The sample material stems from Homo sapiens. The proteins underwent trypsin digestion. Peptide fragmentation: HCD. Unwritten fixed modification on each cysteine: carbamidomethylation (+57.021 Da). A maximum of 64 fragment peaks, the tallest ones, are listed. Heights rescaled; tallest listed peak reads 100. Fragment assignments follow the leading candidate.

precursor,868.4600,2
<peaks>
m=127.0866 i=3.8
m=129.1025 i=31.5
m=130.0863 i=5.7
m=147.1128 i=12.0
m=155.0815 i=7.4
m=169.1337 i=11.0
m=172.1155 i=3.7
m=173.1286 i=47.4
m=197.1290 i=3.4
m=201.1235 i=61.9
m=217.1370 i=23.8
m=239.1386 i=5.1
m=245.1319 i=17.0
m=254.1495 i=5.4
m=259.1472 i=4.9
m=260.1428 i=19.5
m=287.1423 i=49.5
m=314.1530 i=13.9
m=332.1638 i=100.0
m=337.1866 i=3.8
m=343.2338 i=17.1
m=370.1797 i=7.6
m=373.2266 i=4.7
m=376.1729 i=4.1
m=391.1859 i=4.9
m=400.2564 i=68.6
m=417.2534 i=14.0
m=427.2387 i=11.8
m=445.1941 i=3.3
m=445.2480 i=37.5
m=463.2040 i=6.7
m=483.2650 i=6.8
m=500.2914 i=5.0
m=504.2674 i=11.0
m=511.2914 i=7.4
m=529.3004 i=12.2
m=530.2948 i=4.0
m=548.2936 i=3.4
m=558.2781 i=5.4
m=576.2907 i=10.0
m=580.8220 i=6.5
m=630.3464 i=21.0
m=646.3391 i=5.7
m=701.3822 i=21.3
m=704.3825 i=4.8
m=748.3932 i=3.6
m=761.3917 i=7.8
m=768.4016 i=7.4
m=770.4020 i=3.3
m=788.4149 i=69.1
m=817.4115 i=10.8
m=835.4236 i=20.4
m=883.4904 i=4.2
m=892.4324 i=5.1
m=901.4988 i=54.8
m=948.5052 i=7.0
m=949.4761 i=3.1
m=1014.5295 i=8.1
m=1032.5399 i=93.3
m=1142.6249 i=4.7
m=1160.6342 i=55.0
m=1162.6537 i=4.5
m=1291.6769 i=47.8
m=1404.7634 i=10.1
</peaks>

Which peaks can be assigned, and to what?
127.0866 internal-GP-CO
129.1025 y(1)-H2O
130.0863 y(1)-NH3
147.1128 y(1)
155.0815 internal-GP
169.1337 internal-PV-CO
173.1286 a(2)
197.1290 internal-PV
201.1235 b(2)
217.1370 internal-LM-CO
245.1319 internal-LM
254.1495 internal-GPV
260.1428 internal-MK
314.1530 b(3)-H2O
332.1638 b(3)
343.2338 y(3)
373.2266 internal-IMK
376.1729 internal-MIM
391.1859 internal-MKM
400.2564 y(4)
417.2534 a(4)
427.2387 b(4)-H2O
445.2480 b(4)
504.2674 internal-MIMK
511.2914 y(5)-H2O
529.3004 y(5)
548.2936 a(5)
558.2781 b(5)-H2O
576.2907 b(5)
580.8220 y(11)++
630.3464 y(6)
646.3391 y(12)++
701.3822 y(7)
704.3825 b(6)
768.4016 y(14)++
770.4020 y(8)-H2O
788.4149 y(8)
817.4115 b(7)-H2O
835.4236 b(7)
883.4904 y(9)-H2O
901.4988 y(9)
948.5052 b(8)
1014.5295 y(10)-H2O
1032.5399 y(10)
1142.6249 y(11)-H2O
1160.6342 y(11)
1291.6769 y(12)
1404.7634 y(13)

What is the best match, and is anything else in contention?
1. SLMIMKMISATEGPVK: firm, 99%